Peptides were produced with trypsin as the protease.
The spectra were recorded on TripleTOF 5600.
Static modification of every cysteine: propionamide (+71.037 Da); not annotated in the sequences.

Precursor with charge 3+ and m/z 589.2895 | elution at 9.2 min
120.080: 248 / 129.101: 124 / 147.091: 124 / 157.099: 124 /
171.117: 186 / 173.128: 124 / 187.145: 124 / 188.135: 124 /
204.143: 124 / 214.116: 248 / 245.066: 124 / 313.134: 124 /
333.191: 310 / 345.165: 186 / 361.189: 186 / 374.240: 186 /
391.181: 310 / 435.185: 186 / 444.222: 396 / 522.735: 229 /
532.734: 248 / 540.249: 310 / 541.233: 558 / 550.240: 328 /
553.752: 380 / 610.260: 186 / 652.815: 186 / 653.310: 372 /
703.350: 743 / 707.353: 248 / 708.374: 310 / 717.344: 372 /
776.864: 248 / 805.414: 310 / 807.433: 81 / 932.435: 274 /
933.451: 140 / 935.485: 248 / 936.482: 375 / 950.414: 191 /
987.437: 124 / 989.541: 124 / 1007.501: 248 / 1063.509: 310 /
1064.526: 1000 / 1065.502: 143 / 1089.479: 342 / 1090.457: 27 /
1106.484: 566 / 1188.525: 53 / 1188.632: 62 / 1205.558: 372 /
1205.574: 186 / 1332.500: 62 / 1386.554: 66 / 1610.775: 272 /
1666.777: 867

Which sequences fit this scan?
1. VGGFTVVCNDAEEAKR	very high

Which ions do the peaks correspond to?
932.435 is y8 | 1106.484 is y9 | 553.752 is y9++ | 1205.558 is y10 | 652.815 is y11++ | 703.350 is y12++ | 776.864 is y13++ | 1666.777 is y15 | 157.099 is b2 | 214.116 is b3 | 361.189 is b4 | 1089.479 is y9-NH3 | 1188.525 is y10-NH3 | 444.222 is b5-H2O | 129.101 is a2 | 333.191 is a4 | 120.080 is Imm-F

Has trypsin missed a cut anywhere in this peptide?
The missed-cleavage count is 1, with no cut after K15.

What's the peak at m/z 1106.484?
m/z: 1106.484 | Ion: y9 | Description: the last 9 residues (CNDAEEAKR), charge 1+